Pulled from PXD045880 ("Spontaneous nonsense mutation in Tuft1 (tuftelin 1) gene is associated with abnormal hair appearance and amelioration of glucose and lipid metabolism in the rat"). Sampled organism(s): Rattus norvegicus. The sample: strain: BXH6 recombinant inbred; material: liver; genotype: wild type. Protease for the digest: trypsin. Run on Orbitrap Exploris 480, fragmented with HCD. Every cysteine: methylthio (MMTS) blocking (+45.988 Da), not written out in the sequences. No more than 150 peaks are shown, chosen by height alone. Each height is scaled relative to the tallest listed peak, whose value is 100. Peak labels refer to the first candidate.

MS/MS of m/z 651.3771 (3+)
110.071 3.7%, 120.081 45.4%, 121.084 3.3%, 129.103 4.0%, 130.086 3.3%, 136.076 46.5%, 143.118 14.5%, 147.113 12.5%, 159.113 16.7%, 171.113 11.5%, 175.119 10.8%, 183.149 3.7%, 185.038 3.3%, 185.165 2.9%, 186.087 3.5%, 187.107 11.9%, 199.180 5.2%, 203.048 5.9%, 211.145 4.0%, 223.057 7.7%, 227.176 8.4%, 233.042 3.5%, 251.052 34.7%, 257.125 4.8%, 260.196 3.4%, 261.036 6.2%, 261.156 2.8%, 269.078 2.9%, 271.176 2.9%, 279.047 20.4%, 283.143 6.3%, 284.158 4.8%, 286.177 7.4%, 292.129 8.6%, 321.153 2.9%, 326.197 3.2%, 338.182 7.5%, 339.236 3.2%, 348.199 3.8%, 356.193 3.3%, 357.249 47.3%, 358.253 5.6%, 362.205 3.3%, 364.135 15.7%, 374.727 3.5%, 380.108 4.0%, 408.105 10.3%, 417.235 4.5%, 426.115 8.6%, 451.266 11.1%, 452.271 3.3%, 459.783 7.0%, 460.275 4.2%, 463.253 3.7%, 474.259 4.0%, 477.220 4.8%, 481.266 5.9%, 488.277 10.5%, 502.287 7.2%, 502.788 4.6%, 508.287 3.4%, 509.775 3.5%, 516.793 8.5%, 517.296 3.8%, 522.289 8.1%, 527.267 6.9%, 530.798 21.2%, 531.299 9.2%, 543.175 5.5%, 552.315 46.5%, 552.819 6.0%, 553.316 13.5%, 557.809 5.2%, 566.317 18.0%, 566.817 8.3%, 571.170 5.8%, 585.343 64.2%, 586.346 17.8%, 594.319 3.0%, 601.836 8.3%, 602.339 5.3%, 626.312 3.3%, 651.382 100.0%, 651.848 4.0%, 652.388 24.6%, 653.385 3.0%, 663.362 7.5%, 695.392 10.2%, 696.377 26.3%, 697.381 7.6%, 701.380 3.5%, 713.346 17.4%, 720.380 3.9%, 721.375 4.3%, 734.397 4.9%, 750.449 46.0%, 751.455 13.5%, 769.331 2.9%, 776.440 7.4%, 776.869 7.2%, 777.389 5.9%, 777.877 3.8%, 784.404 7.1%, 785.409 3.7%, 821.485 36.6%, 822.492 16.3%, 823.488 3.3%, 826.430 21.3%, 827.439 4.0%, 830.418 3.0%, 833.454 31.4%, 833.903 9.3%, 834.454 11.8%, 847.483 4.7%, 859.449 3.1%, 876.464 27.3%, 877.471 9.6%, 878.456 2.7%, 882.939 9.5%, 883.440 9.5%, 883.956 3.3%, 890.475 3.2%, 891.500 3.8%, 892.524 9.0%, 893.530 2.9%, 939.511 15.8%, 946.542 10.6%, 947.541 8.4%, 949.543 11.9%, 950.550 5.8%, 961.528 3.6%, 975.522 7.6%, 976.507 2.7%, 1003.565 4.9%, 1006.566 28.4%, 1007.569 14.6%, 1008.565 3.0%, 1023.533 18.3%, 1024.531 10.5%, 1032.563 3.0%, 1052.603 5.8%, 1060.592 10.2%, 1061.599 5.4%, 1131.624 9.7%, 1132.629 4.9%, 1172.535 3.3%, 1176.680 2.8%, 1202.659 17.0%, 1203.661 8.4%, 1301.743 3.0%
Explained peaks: 175.119 = y1, 338.182 = y2, 451.266 = y3, 552.315 = y4, 326.197 = y5(2+), 750.449 = y6, 821.485 = y7, 892.524 = y8, 949.543 = y9, 1006.566 = y10, 1176.680 = y12, 891.500 = y17(2+), 171.113 = b2, 663.362 = b6, 776.440 = b7, 833.454 = b8, 417.235 = b8(2+), 946.542 = b9, 1003.565 = b10, 502.287 = b10(2+), 1060.592 = b11, 530.798 = b11(2+), 1131.624 = b12, 566.317 = b12(2+), 1202.659 = b13, 601.836 = b13(2+), 1301.743 = b14, 321.153 = y2-NH3, 522.289 = b11-NH3(2+), 557.809 = b12-NH3(2+), 143.118 = a2, 186.087 = internal GGA, 257.125 = internal GGAA, 110.071 = imm H, 136.076 = imm Y, 452.271 = y3+i, 502.788 = b10(2+)+i, 531.299 = b11(2+)+i, 553.316 = y4+i, 566.817 = b12(2+)+i, 602.339 = b13(2+)+i, 751.455 = y6+i, 822.492 = y7+i, 834.454 = b8+i, 893.530 = y8+i, 947.541 = b9+i, 950.550 = y9+i, 1007.569 = y10+i, 1008.565 = y10+2i, 1061.599 = b11+i, 1132.629 = b12+i, 1203.661 = b13+i
Best candidate: VALQHNLGLGGAAVVTLYR, 99%
Molecular formula: C88H146N26O24 | Monoisotopic mass: 1951.1003 Da | Precursor mass error: +4.7 ppm | Cleavages seen: 14 of 18 | Residues the ladder does not order: V1-A2, L3-N6
Probable second peptide in the scan: TCLLISYTTNK/2 at m/z 651.83, with 147.113 = y1, 251.052 = b2, 261.156 = y2, 362.205 = y3, 364.135 = b3, 463.253 = y4, 477.220 = b4, 626.312 = y5, 713.346 = y6, 826.430 = y7, 939.511 = y8, 1052.603 = y9